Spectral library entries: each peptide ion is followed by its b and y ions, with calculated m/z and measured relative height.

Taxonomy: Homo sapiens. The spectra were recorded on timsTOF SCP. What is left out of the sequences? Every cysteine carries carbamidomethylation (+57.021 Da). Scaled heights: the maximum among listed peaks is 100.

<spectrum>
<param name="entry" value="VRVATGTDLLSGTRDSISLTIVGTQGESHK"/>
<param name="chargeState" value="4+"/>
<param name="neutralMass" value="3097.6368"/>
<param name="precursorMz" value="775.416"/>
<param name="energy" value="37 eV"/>
<mz>284.172 343.203 371.204 422.201 457.259 471.736 527.330 528.278 557.268 557.317 578.801 585.828 685.326 685.399 771.915 786.374 800.426 843.396 871.973 915.489 942.464 972.031 993.516 1022.555 1037.032 1055.548</mz>
<intensity>15 66 47 100 48 36 26 40 26 43 56 21 22 71 67 40 58 59 80 63 32 24 36 43 66 37</intensity>
<label>"y2" "b7^2" "y3" "y8^2" "b9^2" "y9^2" "b5" "y10^2" "y5" "b11^2" "y11^2" "b12^2" "y6" "b7" "b15^2" "y7" "b8" "y8" "b17^2" "b18^2" "y9" "b19^2" "y19^2" "b20^2" "y20^2" "y10"</label>
</spectrum>

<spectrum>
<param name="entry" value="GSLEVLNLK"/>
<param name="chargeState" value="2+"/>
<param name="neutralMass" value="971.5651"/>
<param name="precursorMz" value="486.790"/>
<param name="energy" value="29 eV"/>
<mz>260.197 374.240 387.187 487.324 586.392 715.435 828.519</mz>
<intensity>57 43 59 73 100 63 33</intensity>
<label>"y2" "y3" "b4" "y4" "y5" "y6" "y7"</label>
</spectrum>

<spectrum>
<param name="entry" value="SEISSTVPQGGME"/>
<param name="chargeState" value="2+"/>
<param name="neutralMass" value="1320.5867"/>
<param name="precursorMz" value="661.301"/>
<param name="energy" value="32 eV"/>
<mz>330.166 393.144 417.198 605.278 618.255 704.346 717.324 905.403</mz>
<intensity>47 55 37 47 100 41 52 52</intensity>
<label>"b3" "y4" "b4" "b6" "y6" "b7" "y7" "y9"</label>
</spectrum>

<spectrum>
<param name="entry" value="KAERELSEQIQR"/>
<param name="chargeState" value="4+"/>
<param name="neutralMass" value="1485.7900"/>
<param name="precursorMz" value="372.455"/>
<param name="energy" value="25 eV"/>
<mz>303.178 307.666 329.182 407.725 416.262 472.246 536.275 544.320 614.326 673.363 727.410 814.442 943.484</mz>
<intensity>100 32 18 94 62 42 16 35 21 17 23 22 39</intensity>
<label>"y2" "b5^2" "b3" "b7^2" "y3" "b8^2" "b9^2" "y4" "b5" "y5" "b6" "b7" "b8"</label>
</spectrum>